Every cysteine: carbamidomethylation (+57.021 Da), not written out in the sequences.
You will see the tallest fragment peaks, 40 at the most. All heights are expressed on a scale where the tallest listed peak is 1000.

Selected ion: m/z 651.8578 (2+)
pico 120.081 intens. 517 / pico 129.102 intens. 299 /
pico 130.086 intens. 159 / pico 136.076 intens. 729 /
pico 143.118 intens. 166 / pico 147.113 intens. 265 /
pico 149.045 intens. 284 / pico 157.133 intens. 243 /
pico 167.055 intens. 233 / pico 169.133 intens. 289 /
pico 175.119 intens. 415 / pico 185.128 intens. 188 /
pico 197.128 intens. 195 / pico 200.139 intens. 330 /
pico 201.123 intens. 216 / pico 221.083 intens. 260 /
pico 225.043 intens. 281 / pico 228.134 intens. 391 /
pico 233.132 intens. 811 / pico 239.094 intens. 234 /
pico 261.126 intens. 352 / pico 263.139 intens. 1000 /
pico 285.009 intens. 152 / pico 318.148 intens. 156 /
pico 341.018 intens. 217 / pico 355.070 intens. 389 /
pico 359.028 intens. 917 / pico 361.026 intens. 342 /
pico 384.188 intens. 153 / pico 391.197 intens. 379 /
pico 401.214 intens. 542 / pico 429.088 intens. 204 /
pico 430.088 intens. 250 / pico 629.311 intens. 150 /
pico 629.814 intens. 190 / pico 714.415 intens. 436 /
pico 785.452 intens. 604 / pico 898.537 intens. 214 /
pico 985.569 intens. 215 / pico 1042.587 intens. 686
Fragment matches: y1 at 175.119; y3 at 401.214; y6 at 714.415; y7 at 785.452; y8 at 898.537; y9 at 985.569; y10 at 1042.587; b2 at 261.126; b3 at 318.148; y3-NH3 at 384.188; b2-CH4SO at 197.128; a2 at 233.132
Peptide call: M[+15.9949]LGSLASIIPER (almost certain)
Formula: C56H99N15O18S
Calculated mass: 1301.7013 Da
Error: -0.2 ppm
Share of listed intensity explained: 34%
Backbone bonds with an ion: 7 of 11
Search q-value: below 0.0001
From protein: Integrator complex subunit 7 (INTS7, Q9NVH2)
Protein positions: 125-136
Organism: Homo sapiens

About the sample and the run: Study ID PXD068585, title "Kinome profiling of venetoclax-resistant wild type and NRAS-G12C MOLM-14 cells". Taxon: Homo sapiens. The sample: strain: MOLM-14; material: cells; genotype: NRAS G12C; extract: multiplexed kinase inhibitor bead enrichment. The digest was prepared with trypsin. Fragmentation was carried out by HCD, with Q Exactive HF as the instrument.